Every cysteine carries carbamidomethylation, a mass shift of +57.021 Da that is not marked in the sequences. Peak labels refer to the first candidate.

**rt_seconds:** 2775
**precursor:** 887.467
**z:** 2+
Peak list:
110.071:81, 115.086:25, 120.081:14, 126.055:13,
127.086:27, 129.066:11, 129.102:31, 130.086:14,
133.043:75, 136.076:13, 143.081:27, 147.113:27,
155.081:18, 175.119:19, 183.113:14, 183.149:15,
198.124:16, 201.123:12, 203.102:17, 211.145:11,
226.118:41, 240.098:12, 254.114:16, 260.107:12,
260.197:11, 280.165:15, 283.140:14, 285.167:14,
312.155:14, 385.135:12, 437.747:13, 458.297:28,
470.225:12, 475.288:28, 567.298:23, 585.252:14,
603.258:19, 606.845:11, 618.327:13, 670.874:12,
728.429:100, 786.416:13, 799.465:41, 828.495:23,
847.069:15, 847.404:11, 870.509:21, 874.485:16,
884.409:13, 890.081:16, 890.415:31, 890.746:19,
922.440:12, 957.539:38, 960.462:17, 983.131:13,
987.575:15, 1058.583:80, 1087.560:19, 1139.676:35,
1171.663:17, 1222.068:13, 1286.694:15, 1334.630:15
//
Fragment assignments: 147.113 = y1, 475.288 = y4, 728.429 = y7, 799.465 = y8, 870.509 = y9, 957.539 = y10, 1058.583 = y11, 1171.663 = y12, 1286.694 = y13, 201.123 = b2, 603.258 = b6, 129.102 = y1-18, 130.086 = y1-17, 183.113 = b2-18, 312.155 = b3-18, 470.225 = b5-18, 585.252 = b6-18, 226.118 = int APG
Putative IDs:
1. LSEGTDITSAAPGVSLQK (prob. 95%)
Matched intensity: 38%
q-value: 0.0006
Precursor neutral mass: 1772.919 Da
Residues the ladder does not order: L1-S2, E3-T5, P12-V14, S15-Q17

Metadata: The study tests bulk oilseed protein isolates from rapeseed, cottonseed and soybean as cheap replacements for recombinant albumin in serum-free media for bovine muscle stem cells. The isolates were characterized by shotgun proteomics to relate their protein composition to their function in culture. Conditions of this sample: organism: Brassica napus; material: rapeseed protein isolate; extract: alkaline extraction, acid precipitation, soluble at pH 7.2, ultrafiltration 3 kDa. The peptides come from proteins digested with trypsin. These are HCD spectra acquired on Orbitrap Exploris 480.